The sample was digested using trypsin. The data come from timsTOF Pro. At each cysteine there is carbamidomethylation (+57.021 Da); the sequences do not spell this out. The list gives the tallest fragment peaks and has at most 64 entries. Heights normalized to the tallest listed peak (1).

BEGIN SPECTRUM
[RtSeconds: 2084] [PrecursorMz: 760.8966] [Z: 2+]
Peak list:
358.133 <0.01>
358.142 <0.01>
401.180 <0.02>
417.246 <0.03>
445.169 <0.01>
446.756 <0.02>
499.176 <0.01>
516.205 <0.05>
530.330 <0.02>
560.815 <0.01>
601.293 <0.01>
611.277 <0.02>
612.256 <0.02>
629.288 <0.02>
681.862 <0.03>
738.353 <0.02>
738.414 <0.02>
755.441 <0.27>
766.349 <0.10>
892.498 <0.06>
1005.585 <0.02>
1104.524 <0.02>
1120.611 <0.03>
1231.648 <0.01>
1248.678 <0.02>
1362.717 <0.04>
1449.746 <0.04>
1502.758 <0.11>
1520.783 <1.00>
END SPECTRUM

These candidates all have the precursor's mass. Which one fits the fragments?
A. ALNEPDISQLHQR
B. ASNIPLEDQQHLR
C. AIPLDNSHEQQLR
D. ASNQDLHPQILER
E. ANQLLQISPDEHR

The answer is D.

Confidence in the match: 99%
Marked peaks:
- 401.180: b4
- 417.246: y3
- 445.169: internal SNQD
- 446.756: y7^2
- 499.176: b5-17
- 516.205: b5
- 530.330: y4
- 560.815: y9^2
- 601.293: a6
- 611.277: b6-18
- 612.256: b6-17
- 629.288: b6
- 681.862: y11^2
- 738.353: a7
- 738.414: y6-17
- 755.441: y6
- 766.349: b7
- 892.498: y7
- 1005.585: y8
- 1120.611: y9
- 1231.648: y10-17
- 1248.678: y10
- 1362.717: y11
- 1449.746: y12
- 1520.783: precursor